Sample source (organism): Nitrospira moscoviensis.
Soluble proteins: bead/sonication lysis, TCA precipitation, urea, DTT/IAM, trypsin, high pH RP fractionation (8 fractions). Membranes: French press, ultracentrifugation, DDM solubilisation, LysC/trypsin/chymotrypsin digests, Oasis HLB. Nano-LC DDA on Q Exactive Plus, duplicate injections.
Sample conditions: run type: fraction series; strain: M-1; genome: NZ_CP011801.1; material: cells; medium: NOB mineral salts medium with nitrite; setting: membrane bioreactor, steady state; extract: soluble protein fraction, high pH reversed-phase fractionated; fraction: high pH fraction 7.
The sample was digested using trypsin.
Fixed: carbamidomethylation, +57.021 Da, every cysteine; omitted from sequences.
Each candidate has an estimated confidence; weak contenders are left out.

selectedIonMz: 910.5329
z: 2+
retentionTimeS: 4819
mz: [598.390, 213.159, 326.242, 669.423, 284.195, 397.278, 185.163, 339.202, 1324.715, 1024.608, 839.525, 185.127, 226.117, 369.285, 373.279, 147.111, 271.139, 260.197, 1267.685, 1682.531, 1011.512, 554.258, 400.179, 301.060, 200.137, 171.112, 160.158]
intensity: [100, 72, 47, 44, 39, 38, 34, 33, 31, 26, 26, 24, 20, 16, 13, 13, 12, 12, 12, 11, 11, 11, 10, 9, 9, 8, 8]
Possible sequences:
1. LVLAVGNEGQGLAPQLLK [99%]
Modifications: none
Chemical formula: C82H142N22O24
Theoretical neutral mass: 1819.0567 Da
Precursor error: -3.0 ppm
Bond coverage: 12 of 17
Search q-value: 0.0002
Protein: Putative 23S rRNA methyltransferase RlmB (NITMOv2_3165, A0A0K2GFD9)
Location: 214-231
Precursor neutral mass: 1819.051 Da
Residues the ladder does not order: L1-V2, N7-E8, G9-Q10, G11-L12, P14-Q15
Assigned peaks: y5 = 598.390, b2 = 213.159, b3 = 326.242, y6 = 669.423, int(VLA) = 284.195, b4 = 397.278, a2 = 185.163, int(PQL) = 339.202, y13 = 1324.715, y10 = 1024.608, y8 = 839.525, int(LA) = 185.127, int(PQ) = 226.117, a4 = 369.285, y3 = 373.279, y1 = 147.111, int(VGN) = 271.139, y2 = 260.197, y12 = 1267.685, int(VGNE) = 400.179, int(AV) = 171.112